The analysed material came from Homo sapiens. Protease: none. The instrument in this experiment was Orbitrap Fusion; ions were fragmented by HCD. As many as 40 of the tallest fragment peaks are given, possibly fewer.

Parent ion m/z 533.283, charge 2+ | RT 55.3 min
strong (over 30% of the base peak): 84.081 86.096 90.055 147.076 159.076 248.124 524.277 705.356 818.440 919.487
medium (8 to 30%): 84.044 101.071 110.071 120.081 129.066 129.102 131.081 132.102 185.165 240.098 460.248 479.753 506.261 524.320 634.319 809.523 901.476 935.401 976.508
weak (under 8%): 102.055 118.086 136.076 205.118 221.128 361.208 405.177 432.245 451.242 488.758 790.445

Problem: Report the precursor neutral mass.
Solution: A neutral mass of 1064.551 Da follows from (m/z − 1.00728) × 2.

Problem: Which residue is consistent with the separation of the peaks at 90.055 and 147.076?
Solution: The spacing of 57.021 matches glycine (G), whose residue mass is 57.021.

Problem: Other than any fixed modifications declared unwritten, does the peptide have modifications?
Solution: No, there is none to report.

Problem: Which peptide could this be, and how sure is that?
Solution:
1. KTFEQALTGA | 0.99

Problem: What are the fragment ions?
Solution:
y(1): 90.055
y(2): 147.076
y(3): 248.124
y(4): 361.208
y(5): 432.245
b(4): 506.261
b(5): 634.319
b(6): 705.356
b(7): 818.440
b(8): 919.487
b(8)^2: 460.248
b(9): 976.508
b(9)^2: 488.758
y(2)-H2O: 129.066
b(8)-H2O: 901.476
b(8)-H2O^2: 451.242
b(9)-H2O^2: 479.753
a(7): 790.445
parent-H2O^2: 524.277
internal TG-CO: 131.081
internal TG: 159.076
internal FEQ: 405.177
immonium E-H2O: 84.044
immonium K-NH3: 84.081
immonium L/I: 86.096
immonium Q: 101.071
immonium E: 102.055
immonium F: 120.081

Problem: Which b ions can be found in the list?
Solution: b4, b5, b6, b7, b8 and b9.